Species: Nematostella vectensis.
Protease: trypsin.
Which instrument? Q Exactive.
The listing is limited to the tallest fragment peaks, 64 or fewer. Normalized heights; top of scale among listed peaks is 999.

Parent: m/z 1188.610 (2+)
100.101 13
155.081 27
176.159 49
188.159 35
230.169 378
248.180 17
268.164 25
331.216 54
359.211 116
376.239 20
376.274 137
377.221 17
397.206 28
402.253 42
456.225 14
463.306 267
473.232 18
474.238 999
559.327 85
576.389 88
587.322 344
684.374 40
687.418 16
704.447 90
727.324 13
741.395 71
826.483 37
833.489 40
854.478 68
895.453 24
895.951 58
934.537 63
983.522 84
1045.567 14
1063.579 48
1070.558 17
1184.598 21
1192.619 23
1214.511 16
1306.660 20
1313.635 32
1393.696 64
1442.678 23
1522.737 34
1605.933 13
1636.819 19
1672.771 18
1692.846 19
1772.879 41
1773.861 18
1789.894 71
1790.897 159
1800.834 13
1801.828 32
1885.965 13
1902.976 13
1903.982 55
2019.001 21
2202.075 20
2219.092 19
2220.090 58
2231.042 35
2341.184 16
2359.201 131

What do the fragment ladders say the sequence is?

The uncharged mass of the precursor at m/z 1188.610 (2+) is 2375.205 Da.

The y ions, taken from the C-terminus, build up from water plus a proton (19.018):
y1 376.274: +357.256 = K(+229.16)
y2 463.306: +87.032 = S
y3 576.389: +113.083 = L/I
y4 704.447: +128.058 = Q
y5 833.489: +129.042 = E
y6 934.537: +101.048 = T
y7 1063.579: +129.042 = E
y8 1192.619: +129.040 = E
y9 1306.660: +114.041 = N
y10 1393.696: +87.036 = S
y11 1522.737: +129.041 = E
y13 1692.846: +170.109 = perhaps A + V, or G + L/I (order unknown)
y14 1789.894: +97.048 = P
y15 1902.976: +113.082 = L/I
From the last y ion to the whole peptide (MH+): 473.24 = perhaps D + E, or M(+15.99) + P, after taking off the terminal +229.16 (order unknown)

b ladder (N-terminus first), start = proton (1.007):
b1 359.211: +358.204 = E with the terminal +229.16
b2 474.238: +115.027 = D
b3 587.322: +113.084 = L/I
b4 684.374: +97.052 = P
b5 741.395: +57.021 = G
b6 854.478: +113.083 = L/I
b7 983.522: +129.044 = E
b8 1070.558: +87.036 = S
b9 1184.598: +114.040 = N
b10 1313.635: +129.037 = E
b11 1442.678: +129.043 = E
b13 1672.771: +230.093 = perhaps E + T, or M + V (order unknown)
b14 1800.834: +128.063 = Q
From the last b ion to the whole peptide (MH+ - H2O): 557.37 = a gap of unknown composition

The spectrum matches [+229.1629]-EDLPGLESNEETEQISK[+229.1629], whose calculated mass is 2375.211 Da. The masses do not tell L from I, so that choice is not read from the ladders.

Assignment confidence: near certain
Marked peaks:
155.08,int. PG
230.17,whole tag
268.16,int. LPG
331.22,a1
359.21,b1
376.27,y1
397.21,int. PGLE
456.23,b2-H2O
463.31,y2
474.24,b2
559.33,a3
576.39,y3
587.32,b3
684.37,b4
687.42,y4-NH3
704.45,y4
741.40,b5
826.48,a6
833.49,y5
854.48,b6
895.45,y14++
934.54,y6
983.52,b7
1045.57,y7-H2O
1063.58,y7
1070.56,b8
1184.60,b9
1192.62,y8
1306.66,y9
1313.64,b10
1393.70,y10
1442.68,b11
1522.74,y11
1672.77,b13
1692.85,y13
1772.88,y14-NH3
1789.89,y14
1800.83,b14
1885.97,y15-NH3
1902.98,y15